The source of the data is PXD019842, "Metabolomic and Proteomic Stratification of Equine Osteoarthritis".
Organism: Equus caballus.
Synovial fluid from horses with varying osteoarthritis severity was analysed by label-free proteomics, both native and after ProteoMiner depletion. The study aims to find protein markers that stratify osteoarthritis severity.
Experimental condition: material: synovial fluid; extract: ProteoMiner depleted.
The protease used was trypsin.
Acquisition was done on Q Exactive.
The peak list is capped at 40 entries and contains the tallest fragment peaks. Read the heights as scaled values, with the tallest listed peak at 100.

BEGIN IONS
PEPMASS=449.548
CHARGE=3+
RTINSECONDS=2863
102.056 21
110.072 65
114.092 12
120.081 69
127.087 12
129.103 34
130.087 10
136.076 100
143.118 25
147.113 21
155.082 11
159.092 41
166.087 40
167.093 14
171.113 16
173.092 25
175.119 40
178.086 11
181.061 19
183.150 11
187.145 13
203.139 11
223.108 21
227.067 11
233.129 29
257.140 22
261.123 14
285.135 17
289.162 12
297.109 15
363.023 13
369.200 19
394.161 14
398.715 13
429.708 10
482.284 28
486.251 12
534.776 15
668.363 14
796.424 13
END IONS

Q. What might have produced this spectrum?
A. QDGSYGAWLH[+57.0215]R
Probability: 90%

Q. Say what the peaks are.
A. imm Y 136.076 | imm H 110.072 | imm W 159.092 | y1 175.119 | y3 482.284 | y2 369.200 | y4 668.363 | y6++ 398.715 | y6 796.424 | b2-NH3 227.067

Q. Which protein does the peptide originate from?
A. C4a anaphylatoxin (LOC100059239, A0A9L0R7H5), residues 1062 to 1072.

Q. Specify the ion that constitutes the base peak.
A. The ion at m/z 136.076 is imm Y, corresponding to the immonium ion of tyrosine.